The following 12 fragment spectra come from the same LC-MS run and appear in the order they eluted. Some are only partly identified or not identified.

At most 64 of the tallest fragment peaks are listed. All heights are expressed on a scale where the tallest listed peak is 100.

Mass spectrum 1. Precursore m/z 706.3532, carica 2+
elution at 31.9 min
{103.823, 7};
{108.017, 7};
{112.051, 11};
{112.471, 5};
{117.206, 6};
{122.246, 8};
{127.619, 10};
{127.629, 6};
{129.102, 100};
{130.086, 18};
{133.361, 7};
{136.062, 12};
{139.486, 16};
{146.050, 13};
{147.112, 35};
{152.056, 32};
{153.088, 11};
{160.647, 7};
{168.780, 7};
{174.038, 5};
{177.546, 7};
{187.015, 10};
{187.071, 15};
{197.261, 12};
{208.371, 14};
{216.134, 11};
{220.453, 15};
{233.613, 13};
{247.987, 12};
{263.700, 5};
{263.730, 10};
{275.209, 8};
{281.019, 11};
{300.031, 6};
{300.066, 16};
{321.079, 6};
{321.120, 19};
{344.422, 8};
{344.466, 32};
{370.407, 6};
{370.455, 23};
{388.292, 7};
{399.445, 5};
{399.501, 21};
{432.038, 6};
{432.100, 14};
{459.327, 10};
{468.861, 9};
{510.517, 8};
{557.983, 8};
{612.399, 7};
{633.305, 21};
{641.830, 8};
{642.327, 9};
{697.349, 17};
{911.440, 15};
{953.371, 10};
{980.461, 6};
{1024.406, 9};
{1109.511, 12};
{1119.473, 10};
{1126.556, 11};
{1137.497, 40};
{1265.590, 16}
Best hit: EGVSKDDAEALKK with a sodium ion in place of a proton (+21.982 Da); the site is not settled 0.90
Assignments:
{103.823, 7} ?;
{108.017, 7} ?;
{112.051, 11} ?;
{112.471, 5} ?;
{117.206, 6} ?;
{122.246, 8} ?;
{127.619, 10} ?;
{127.629, 6} ?;
{129.102, 100} y1-H2O;
{130.086, 18} y1-NH3;
{133.361, 7} ?;
{136.062, 12} ?;
{139.486, 16} ?;
{146.050, 13} ?;
{147.112, 35} y1;
{152.056, 32} ?;
{153.088, 11} ?;
{160.647, 7} ?;
{168.780, 7} ?;
{174.038, 5} ?;
{177.546, 7} ?;
{187.015, 10} ?;
{187.071, 15} b2;
{197.261, 12} ?;
{208.371, 14} ?;
{216.134, 11} ?;
{220.453, 15} ?;
{233.613, 13} ?;
{247.987, 12} ?;
{263.700, 5} ?;
{263.730, 10} ?;
{275.209, 8} y2;
{281.019, 11} ?;
{300.031, 6} ?;
{300.066, 16} ?;
{321.079, 6} ?;
{321.120, 19} ?;
{344.422, 8} ?;
{344.466, 32} ?;
{370.407, 6} ?;
{370.455, 23} ?;
{388.292, 7} y3;
{399.445, 5} ?;
{399.501, 21} ?;
{432.038, 6} ?;
{432.100, 14} ?;
{459.327, 10} y4;
{468.861, 9} ?;
{510.517, 8} ?;
{557.983, 8} ?;
{612.399, 7} ?;
{633.305, 21} b12++;
{641.830, 8} y12++;
{642.327, 9} y12++ isotope;
{697.349, 17} prec-H2O++;
{911.440, 15} y8;
{953.371, 10} b9;
{980.461, 6} ?;
{1024.406, 9} b10;
{1109.511, 12} ?;
{1119.473, 10} b11-H2O;
{1126.556, 11} y10;
{1137.497, 40} b11;
{1265.590, 16} b12

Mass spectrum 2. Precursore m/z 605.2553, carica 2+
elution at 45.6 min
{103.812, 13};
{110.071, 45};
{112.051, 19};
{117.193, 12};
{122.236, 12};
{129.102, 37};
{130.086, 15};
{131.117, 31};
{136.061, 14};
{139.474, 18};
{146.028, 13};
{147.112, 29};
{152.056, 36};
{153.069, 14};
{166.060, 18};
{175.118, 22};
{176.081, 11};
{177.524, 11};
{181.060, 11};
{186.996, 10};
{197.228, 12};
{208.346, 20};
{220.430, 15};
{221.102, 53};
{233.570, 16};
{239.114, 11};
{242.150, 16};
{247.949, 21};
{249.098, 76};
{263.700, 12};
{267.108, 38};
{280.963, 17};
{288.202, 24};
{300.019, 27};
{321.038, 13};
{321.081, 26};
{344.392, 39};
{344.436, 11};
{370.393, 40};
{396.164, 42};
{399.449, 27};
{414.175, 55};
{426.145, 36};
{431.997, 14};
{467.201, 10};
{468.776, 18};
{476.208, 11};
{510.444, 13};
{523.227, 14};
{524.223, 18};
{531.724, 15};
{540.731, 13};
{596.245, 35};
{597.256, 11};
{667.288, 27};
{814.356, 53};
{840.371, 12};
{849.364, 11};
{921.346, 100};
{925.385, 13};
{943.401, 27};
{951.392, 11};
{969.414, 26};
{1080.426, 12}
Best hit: EHFAGLC(+305.07)K 0.90
Chemical formula: C50H76N14O17S2; Theoretical neutral mass: 1208.4954 Da
Assignments:
{103.812, 13} ?;
{110.071, 45} imm. H;
{112.051, 19} ?;
{117.193, 12} ?;
{122.236, 12} ?;
{129.102, 37} y1-H2O;
{130.086, 15} y1-NH3;
{131.117, 31} ?;
{136.061, 14} ?;
{139.474, 18} ?;
{146.028, 13} ?;
{147.112, 29} y1;
{152.056, 36} ?;
{153.069, 14} ?;
{166.060, 18} ?;
{175.118, 22} ?;
{176.081, 11} ?;
{177.524, 11} ?;
{181.060, 11} ?;
{186.996, 10} ?;
{197.228, 12} ?;
{208.346, 20} ?;
{220.430, 15} ?;
{221.102, 53} ?;
{233.570, 16} ?;
{239.114, 11} a2;
{242.150, 16} AGL internal;
{247.949, 21} ?;
{249.098, 76} b2-H2O;
{263.700, 12} ?;
{267.108, 38} b2;
{280.963, 17} ?;
{288.202, 24} ?;
{300.019, 27} ?;
{321.038, 13} ?;
{321.081, 26} ?;
{344.392, 39} ?;
{344.436, 11} ?;
{370.393, 40} ?;
{396.164, 42} b3-H2O;
{399.449, 27} ?;
{414.175, 55} b3;
{426.145, 36} ?;
{431.997, 14} ?;
{467.201, 10} b4-H2O;
{468.776, 18} ?;
{476.208, 11} ?;
{510.444, 13} ?;
{523.227, 14} ?;
{524.223, 18} b5-H2O;
{531.724, 15} ?;
{540.731, 13} y7++;
{596.245, 35} prec-H2O++;
{597.256, 11} ?;
{667.288, 27} ?;
{814.356, 53} ?;
{840.371, 12} ?;
{849.364, 11} ?;
{921.346, 100} ?;
{925.385, 13} ?;
{943.401, 27} y6;
{951.392, 11} ?;
{969.414, 26} ?;
{1080.426, 12} ?

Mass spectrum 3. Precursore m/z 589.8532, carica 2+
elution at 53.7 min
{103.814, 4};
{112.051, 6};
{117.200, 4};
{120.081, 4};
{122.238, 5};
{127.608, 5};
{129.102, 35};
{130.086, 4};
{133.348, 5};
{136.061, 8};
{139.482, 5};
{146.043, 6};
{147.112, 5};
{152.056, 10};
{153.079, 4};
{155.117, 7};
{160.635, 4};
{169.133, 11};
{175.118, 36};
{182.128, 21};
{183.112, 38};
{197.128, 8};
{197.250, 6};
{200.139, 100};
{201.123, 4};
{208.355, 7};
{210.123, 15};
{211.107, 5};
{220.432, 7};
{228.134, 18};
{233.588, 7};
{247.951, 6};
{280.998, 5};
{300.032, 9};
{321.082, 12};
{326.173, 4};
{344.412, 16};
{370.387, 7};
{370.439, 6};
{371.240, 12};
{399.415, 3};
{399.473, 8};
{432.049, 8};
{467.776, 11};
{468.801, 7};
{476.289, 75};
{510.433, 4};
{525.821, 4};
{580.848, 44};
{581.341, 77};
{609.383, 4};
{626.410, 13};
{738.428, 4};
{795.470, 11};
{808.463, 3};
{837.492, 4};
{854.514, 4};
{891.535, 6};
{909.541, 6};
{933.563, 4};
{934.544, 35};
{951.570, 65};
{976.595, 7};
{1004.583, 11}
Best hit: QVPVEVRPVR 0.99
Chemical formula: C52H91N17O14; Theoretical neutral mass: 1177.6931 Da
Assignments:
{103.814, 4} ?;
{112.051, 6} ?;
{117.200, 4} ?;
{120.081, 4} ?;
{122.238, 5} ?;
{127.608, 5} ?;
{129.102, 35} ?;
{130.086, 4} ?;
{133.348, 5} ?;
{136.061, 8} ?;
{139.482, 5} ?;
{146.043, 6} ?;
{147.112, 5} ?;
{152.056, 10} ?;
{153.079, 4} ?;
{155.117, 7} ?;
{160.635, 4} ?;
{169.133, 11} VP-CO internal;
{175.118, 36} y1;
{182.128, 21} ?;
{183.112, 38} ?;
{197.128, 8} VP internal;
{197.250, 6} ?;
{200.139, 100} a2;
{201.123, 4} ?;
{208.355, 7} ?;
{210.123, 15} b2-H2O;
{211.107, 5} b2-NH3;
{220.432, 7} ?;
{228.134, 18} b2;
{233.588, 7} ?;
{247.951, 6} ?;
{280.998, 5} ?;
{300.032, 9} ?;
{321.082, 12} ?;
{326.173, 4} ?;
{344.412, 16} ?;
{370.387, 7} ?;
{370.439, 6} ?;
{371.240, 12} y3;
{399.415, 3} ?;
{399.473, 8} ?;
{432.049, 8} ?;
{467.776, 11} y8-NH3++;
{468.801, 7} ?;
{476.289, 75} y8++;
{510.433, 4} ?;
{525.821, 4} y9++;
{580.848, 44} prec-H2O++;
{581.341, 77} prec-NH3++;
{609.383, 4} y5-NH3;
{626.410, 13} y5;
{738.428, 4} y6-NH3;
{795.470, 11} ?;
{808.463, 3} b7;
{837.492, 4} y7-NH3;
{854.514, 4} y7;
{891.535, 6} ?;
{909.541, 6} ?;
{933.563, 4} y8-H2O;
{934.544, 35} y8-NH3;
{951.570, 65} y8;
{976.595, 7} a9;
{1004.583, 11} b9

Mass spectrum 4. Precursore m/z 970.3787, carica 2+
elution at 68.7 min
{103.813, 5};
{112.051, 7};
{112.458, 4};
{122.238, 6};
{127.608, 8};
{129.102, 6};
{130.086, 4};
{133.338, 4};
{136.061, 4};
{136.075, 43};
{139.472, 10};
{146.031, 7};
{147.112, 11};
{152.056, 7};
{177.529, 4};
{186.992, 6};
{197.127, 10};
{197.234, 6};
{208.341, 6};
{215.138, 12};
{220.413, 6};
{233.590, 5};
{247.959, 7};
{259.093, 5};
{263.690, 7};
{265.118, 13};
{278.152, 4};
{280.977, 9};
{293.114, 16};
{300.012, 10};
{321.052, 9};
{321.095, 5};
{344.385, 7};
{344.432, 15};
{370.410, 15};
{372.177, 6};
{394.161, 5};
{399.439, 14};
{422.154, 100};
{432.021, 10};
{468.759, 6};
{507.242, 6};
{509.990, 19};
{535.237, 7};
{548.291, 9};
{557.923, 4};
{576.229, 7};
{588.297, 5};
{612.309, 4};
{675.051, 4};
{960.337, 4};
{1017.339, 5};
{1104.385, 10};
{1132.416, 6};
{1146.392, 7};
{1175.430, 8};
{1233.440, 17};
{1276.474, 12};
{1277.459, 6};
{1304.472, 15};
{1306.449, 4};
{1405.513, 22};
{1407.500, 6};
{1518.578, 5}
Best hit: YEEITASC(+305.07)SCGNVMK 0.85; else anything else 0.15
Chemical formula: C76H122N20O31S4; Theoretical neutral mass: 1938.7468 Da
Assignments:
{103.813, 5} ?;
{112.051, 7} ?;
{112.458, 4} ?;
{122.238, 6} ?;
{127.608, 8} ?;
{129.102, 6} y1-H2O;
{130.086, 4} y1-NH3;
{133.338, 4} ?;
{136.061, 4} ?;
{136.075, 43} imm. Y;
{139.472, 10} ?;
{146.031, 7} ?;
{147.112, 11} y1;
{152.056, 7} ?;
{177.529, 4} ?;
{186.992, 6} ?;
{197.127, 10} IT-H2O internal;
{197.234, 6} ?;
{208.341, 6} ?;
{215.138, 12} IT internal;
{220.413, 6} ?;
{233.590, 5} ?;
{247.959, 7} ?;
{259.093, 5} EE internal;
{263.690, 7} ?;
{265.118, 13} a2;
{278.152, 4} y2;
{280.977, 9} ?;
{293.114, 16} b2;
{300.012, 10} ?;
{321.052, 9} ?;
{321.095, 5} ?;
{344.385, 7} ?;
{344.432, 15} ?;
{370.410, 15} ?;
{372.177, 6} EEI internal;
{394.161, 5} a3;
{399.439, 14} ?;
{422.154, 100} b3;
{432.021, 10} ?;
{468.759, 6} ?;
{507.242, 6} a4;
{509.990, 19} ?;
{535.237, 7} b4;
{548.291, 9} y5;
{557.923, 4} ?;
{576.229, 7} ?;
{588.297, 5} ?;
{612.309, 4} ?;
{675.051, 4} ?;
{960.337, 4} ?;
{1017.339, 5} ?;
{1104.385, 10} ?;
{1132.416, 6} ?;
{1146.392, 7} y8;
{1175.430, 8} ?;
{1233.440, 17} y9;
{1276.474, 12} ?;
{1277.459, 6} ?;
{1304.472, 15} y10;
{1306.449, 4} ?;
{1405.513, 22} y11;
{1407.500, 6} ?;
{1518.578, 5} y12

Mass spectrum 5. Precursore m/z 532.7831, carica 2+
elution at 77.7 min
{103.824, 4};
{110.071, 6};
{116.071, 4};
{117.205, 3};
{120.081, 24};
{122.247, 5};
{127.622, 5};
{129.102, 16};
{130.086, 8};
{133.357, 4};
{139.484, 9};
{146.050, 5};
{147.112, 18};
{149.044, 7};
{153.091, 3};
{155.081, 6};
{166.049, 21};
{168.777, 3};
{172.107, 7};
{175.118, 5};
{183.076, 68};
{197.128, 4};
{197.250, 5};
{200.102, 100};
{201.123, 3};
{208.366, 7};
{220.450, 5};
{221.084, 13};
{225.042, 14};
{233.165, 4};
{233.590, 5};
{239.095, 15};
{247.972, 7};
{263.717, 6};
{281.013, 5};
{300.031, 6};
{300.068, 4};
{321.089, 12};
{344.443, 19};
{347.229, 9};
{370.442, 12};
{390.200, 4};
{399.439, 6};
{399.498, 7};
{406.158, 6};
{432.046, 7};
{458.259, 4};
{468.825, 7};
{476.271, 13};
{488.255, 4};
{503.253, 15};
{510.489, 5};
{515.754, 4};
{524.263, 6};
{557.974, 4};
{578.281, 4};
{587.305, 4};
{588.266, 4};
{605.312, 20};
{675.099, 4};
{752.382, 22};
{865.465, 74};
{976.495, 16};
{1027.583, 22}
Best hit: AQLFEESLK 0.99
Chemical formula: C48H77N11O16; Theoretical neutral mass: 1063.5550 Da
Assignments:
{103.824, 4} ?;
{110.071, 6} ?;
{116.071, 4} ?;
{117.205, 3} ?;
{120.081, 24} imm. F;
{122.247, 5} ?;
{127.622, 5} ?;
{129.102, 16} y1-H2O;
{130.086, 8} y1-NH3;
{133.357, 4} ?;
{139.484, 9} ?;
{146.050, 5} ?;
{147.112, 18} y1;
{149.044, 7} ?;
{153.091, 3} ?;
{155.081, 6} ?;
{166.049, 21} ?;
{168.777, 3} ?;
{172.107, 7} a2;
{175.118, 5} ?;
{183.076, 68} b2-NH3;
{197.128, 4} ?;
{197.250, 5} ?;
{200.102, 100} b2;
{201.123, 3} SL internal;
{208.366, 7} ?;
{220.450, 5} ?;
{221.084, 13} ?;
{225.042, 14} ?;
{233.165, 4} ?;
{233.590, 5} ?;
{239.095, 15} ?;
{247.972, 7} ?;
{263.717, 6} ?;
{281.013, 5} ?;
{300.031, 6} ?;
{300.068, 4} ?;
{321.089, 12} ?;
{344.443, 19} ?;
{347.229, 9} y3;
{370.442, 12} ?;
{390.200, 4} LFE internal;
{399.439, 6} ?;
{399.498, 7} ?;
{406.158, 6} FEE internal;
{432.046, 7} ?;
{458.259, 4} y4-H2O;
{468.825, 7} ?;
{476.271, 13} y4;
{488.255, 4} y8-H2O++;
{503.253, 15} ?;
{510.489, 5} ?;
{515.754, 4} ?;
{524.263, 6} ?;
{557.974, 4} ?;
{578.281, 4} ?;
{587.305, 4} y5-H2O;
{588.266, 4} ?;
{605.312, 20} y5;
{675.099, 4} ?;
{752.382, 22} y6;
{865.465, 74} y7;
{976.495, 16} y8-NH3;
{1027.583, 22} ?

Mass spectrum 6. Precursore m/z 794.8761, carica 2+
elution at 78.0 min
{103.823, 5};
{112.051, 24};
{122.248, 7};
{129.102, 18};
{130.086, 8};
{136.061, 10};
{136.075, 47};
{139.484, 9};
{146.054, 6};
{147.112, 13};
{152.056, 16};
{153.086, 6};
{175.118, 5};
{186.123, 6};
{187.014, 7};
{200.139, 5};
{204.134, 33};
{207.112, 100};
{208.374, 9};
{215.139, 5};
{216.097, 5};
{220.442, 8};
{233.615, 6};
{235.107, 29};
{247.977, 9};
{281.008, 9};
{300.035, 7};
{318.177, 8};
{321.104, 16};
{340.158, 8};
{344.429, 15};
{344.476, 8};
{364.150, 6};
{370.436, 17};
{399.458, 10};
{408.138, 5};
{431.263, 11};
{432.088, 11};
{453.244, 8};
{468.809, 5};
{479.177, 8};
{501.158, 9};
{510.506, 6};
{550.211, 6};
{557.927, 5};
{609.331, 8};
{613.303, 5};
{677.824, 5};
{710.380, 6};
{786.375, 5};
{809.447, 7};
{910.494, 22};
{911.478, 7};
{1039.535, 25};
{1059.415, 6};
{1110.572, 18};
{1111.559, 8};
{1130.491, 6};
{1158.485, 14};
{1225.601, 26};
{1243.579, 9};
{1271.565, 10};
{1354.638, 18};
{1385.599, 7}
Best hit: unidentified

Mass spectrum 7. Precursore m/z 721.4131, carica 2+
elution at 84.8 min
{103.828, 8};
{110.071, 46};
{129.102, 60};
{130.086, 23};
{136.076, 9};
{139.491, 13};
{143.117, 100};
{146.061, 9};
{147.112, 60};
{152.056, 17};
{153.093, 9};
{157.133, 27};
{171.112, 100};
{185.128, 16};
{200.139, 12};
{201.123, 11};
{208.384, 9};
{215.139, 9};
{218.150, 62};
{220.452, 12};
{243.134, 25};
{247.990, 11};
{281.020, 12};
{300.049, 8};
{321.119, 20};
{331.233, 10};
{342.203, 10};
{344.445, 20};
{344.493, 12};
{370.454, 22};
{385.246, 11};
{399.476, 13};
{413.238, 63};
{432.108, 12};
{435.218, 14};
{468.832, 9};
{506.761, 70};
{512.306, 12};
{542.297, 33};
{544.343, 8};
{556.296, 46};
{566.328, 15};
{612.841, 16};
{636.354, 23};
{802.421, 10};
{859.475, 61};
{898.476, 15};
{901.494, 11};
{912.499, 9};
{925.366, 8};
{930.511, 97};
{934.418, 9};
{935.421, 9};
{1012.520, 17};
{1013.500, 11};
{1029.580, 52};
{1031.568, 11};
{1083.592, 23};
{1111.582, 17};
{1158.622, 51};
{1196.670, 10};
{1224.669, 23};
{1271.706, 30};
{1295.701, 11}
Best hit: no confident match

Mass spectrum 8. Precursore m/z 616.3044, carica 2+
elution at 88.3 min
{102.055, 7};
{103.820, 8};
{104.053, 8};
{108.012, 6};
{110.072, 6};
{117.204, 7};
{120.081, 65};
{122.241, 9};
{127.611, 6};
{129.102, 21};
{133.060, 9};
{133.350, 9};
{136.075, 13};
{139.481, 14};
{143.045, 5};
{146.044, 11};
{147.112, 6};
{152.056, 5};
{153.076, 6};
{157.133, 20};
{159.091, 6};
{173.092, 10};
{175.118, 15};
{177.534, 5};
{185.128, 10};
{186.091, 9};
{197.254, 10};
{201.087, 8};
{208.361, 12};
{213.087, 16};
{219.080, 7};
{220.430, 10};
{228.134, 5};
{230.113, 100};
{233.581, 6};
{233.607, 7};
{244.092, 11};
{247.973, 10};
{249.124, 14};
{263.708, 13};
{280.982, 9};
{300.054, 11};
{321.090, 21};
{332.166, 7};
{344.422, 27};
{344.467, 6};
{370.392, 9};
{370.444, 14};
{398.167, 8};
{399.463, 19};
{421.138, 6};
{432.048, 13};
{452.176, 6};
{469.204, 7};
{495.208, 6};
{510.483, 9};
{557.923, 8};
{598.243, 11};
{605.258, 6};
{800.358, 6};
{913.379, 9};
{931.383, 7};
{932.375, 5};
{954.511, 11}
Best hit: AIM(+15.99)ASDLGLNPN 0.65; else anything else 0.35
Assignments:
{102.055, 7} ?;
{103.820, 8} ?;
{104.053, 8} imm. M;
{108.012, 6} ?;
{110.072, 6} ?;
{117.204, 7} ?;
{120.081, 65} ?;
{122.241, 9} ?;
{127.611, 6} ?;
{129.102, 21} ?;
{133.060, 9} y1;
{133.350, 9} ?;
{136.075, 13} ?;
{139.481, 14} ?;
{143.045, 5} ?;
{146.044, 11} ?;
{147.112, 6} ?;
{152.056, 5} ?;
{153.076, 6} ?;
{157.133, 20} a2;
{159.091, 6} ?;
{173.092, 10} ?;
{175.118, 15} ?;
{177.534, 5} ?;
{185.128, 10} b2;
{186.091, 9} ?;
{197.254, 10} ?;
{201.087, 8} ?;
{208.361, 12} ?;
{213.087, 16} y2-NH3;
{219.080, 7} ?;
{220.430, 10} ?;
{228.134, 5} ?;
{230.113, 100} y2;
{233.581, 6} ?;
{233.607, 7} ?;
{244.092, 11} ?;
{247.973, 10} ?;
{249.124, 14} ?;
{263.708, 13} ?;
{280.982, 9} ?;
{300.054, 11} ?;
{321.090, 21} ?;
{332.166, 7} b3;
{344.422, 27} ?;
{344.467, 6} ?;
{370.392, 9} ?;
{370.444, 14} ?;
{398.167, 8} ?;
{399.463, 19} ?;
{421.138, 6} M(+15.99)ASD internal;
{432.048, 13} ?;
{452.176, 6} ?;
{469.204, 7} ?;
{495.208, 6} ?;
{510.483, 9} ?;
{557.923, 8} ?;
{598.243, 11} ?;
{605.258, 6} b6;
{800.358, 6} ?;
{913.379, 9} ?;
{931.383, 7} ?;
{932.375, 5} ?;
{954.511, 11} ?

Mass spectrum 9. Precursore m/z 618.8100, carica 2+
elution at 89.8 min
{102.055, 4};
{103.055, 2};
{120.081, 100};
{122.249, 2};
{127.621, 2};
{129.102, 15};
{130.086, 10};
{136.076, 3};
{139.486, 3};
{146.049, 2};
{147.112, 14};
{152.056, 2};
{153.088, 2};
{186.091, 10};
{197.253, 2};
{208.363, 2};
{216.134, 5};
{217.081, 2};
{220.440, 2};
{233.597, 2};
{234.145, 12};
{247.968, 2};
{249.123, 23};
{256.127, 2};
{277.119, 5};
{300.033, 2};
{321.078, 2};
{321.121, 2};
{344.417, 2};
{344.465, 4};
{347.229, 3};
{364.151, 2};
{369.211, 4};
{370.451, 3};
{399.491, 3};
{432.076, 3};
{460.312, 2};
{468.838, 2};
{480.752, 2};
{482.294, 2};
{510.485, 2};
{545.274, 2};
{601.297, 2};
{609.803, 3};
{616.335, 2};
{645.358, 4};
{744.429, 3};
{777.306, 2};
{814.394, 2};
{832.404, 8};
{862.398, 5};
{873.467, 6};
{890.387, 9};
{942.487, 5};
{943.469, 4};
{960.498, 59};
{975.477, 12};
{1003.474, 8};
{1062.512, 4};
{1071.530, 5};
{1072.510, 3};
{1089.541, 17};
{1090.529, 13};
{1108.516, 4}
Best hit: unidentified

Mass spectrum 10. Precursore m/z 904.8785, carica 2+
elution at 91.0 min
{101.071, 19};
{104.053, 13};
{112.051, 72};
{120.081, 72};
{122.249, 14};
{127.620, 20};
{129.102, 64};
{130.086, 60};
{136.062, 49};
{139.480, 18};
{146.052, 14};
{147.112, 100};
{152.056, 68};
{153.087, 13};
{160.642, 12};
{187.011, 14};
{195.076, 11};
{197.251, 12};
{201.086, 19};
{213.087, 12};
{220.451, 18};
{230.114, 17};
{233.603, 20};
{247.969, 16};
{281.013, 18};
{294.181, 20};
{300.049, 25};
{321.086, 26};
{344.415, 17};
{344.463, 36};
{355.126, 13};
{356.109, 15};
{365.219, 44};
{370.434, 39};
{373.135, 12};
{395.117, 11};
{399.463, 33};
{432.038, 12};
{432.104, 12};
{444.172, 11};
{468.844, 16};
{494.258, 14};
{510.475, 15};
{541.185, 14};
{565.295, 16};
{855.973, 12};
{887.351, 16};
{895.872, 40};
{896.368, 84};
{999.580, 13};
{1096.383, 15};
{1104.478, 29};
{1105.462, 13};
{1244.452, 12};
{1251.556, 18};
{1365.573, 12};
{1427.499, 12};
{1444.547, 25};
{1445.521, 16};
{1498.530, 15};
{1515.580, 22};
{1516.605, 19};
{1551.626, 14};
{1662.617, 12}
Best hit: not identified

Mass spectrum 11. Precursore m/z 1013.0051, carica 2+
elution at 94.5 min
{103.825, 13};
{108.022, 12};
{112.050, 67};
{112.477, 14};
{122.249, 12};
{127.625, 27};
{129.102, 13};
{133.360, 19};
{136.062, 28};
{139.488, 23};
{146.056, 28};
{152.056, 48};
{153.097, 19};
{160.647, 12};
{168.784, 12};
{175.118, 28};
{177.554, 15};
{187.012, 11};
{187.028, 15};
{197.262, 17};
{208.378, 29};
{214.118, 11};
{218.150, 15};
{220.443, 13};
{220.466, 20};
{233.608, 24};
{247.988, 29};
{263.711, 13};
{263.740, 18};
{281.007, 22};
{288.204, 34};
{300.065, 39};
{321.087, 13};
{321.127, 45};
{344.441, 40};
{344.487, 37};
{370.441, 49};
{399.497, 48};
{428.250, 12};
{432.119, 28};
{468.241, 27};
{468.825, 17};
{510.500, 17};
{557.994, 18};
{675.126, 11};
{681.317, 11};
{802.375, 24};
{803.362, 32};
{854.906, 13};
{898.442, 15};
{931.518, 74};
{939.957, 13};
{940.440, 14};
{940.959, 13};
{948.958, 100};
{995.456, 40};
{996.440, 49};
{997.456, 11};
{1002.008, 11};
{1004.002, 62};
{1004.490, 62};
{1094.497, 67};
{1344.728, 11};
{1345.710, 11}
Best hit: unknown

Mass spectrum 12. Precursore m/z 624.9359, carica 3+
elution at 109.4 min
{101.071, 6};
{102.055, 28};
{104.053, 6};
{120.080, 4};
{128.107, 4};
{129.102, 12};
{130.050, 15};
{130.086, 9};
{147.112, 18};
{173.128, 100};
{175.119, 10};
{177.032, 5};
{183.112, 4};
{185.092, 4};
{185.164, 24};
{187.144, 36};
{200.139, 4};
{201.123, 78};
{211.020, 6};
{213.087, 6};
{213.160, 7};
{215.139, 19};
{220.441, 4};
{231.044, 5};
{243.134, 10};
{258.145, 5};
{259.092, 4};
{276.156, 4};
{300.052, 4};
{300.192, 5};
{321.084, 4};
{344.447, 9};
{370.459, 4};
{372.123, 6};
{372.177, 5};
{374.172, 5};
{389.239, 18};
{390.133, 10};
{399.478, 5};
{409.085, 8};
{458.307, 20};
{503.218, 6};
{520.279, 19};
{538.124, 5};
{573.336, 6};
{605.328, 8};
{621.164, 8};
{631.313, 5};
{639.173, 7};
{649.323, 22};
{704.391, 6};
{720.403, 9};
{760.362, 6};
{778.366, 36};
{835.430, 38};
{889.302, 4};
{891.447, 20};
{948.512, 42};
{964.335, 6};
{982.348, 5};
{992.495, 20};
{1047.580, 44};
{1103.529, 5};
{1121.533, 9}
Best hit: EC(+305.07)TLETLEEMLEK 0.90
Chemical formula: C75H125N17O32S3; Theoretical neutral mass: 1871.7839 Da
Assignments:
{101.071, 6} ?;
{102.055, 28} a1;
{104.053, 6} imm. M;
{120.080, 4} ?;
{128.107, 4} ?;
{129.102, 12} y1-H2O;
{130.050, 15} ?;
{130.086, 9} y1-NH3;
{147.112, 18} y1;
{173.128, 100} ?;
{175.119, 10} ?;
{177.032, 5} ?;
{183.112, 4} ?;
{185.092, 4} ?;
{185.164, 24} ?;
{187.144, 36} ?;
{200.139, 4} ?;
{201.123, 78} ?;
{211.020, 6} ?;
{213.087, 6} ?;
{213.160, 7} ?;
{215.139, 19} ?;
{220.441, 4} ?;
{231.044, 5} ?;
{243.134, 10} ?;
{258.145, 5} y2-H2O;
{259.092, 4} ?;
{276.156, 4} y2;
{300.052, 4} ?;
{300.192, 5} ?;
{321.084, 4} ?;
{344.447, 9} ?;
{370.459, 4} ?;
{372.123, 6} EEM-H2O internal;
{372.177, 5} LEE internal;
{374.172, 5} EML internal;
{389.239, 18} y3;
{390.133, 10} EEM internal;
{399.478, 5} ?;
{409.085, 8} ?;
{458.307, 20} ?;
{503.218, 6} LEEM internal;
{520.279, 19} y4;
{538.124, 5} b2;
{573.336, 6} ?;
{605.328, 8} ?;
{621.164, 8} b3-H2O;
{631.313, 5} y5-H2O;
{639.173, 7} b3;
{649.323, 22} y5;
{704.391, 6} ?;
{720.403, 9} ?;
{760.362, 6} y6-H2O;
{778.366, 36} y6;
{835.430, 38} ?;
{889.302, 4} ?;
{891.447, 20} y7;
{948.512, 42} ?;
{964.335, 6} b6-H2O;
{982.348, 5} b6;
{992.495, 20} y8;
{1047.580, 44} ?;
{1103.529, 5} y9-H2O;
{1121.533, 9} y9

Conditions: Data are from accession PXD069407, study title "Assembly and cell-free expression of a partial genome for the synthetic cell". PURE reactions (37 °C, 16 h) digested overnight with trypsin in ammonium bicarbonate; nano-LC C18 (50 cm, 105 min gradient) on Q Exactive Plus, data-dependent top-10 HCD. Experimental condition: material: cell-free expression reaction (PURE system); time: 16 h at 37 °C; extract: tryptic digest. The peptides come from proteins digested with trypsin.